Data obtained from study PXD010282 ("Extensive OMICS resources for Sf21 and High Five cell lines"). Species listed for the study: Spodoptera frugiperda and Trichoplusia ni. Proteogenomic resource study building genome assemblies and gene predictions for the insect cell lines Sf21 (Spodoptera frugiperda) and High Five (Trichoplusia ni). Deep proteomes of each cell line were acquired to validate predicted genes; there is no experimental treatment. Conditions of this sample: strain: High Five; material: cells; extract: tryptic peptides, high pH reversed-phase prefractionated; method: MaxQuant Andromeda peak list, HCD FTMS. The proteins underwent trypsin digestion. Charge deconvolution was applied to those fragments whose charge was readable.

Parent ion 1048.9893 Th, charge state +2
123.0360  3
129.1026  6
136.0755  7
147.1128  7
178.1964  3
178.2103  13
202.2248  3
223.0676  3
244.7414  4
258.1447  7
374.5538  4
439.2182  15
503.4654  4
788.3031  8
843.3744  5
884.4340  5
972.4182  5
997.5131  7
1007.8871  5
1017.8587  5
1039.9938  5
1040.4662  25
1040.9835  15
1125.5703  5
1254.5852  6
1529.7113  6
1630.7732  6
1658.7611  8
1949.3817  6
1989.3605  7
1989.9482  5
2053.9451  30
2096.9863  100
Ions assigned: y1-18 (129.1026) | Y immonium (136.0755) | y1 (147.1128) | y2-18 (258.1447) | y3 (439.2182) | y7 (843.3744) | b7 (884.4340) | y8 (972.4182) | b8 (997.5131) | precursor-18(2+) (1039.9938) | precursor-17(2+) (1040.4662) | b9 (1125.5703) | b10 (1254.5852) | b13 (1529.7113) | a14 (1630.7732) | b14 (1658.7611) | precursor (2096.9863)
Peptide matches:
1. [Carbamyl]-AEQIRDQIQETSSEYEK [very low]
Precursor neutral mass: 2095.964 Da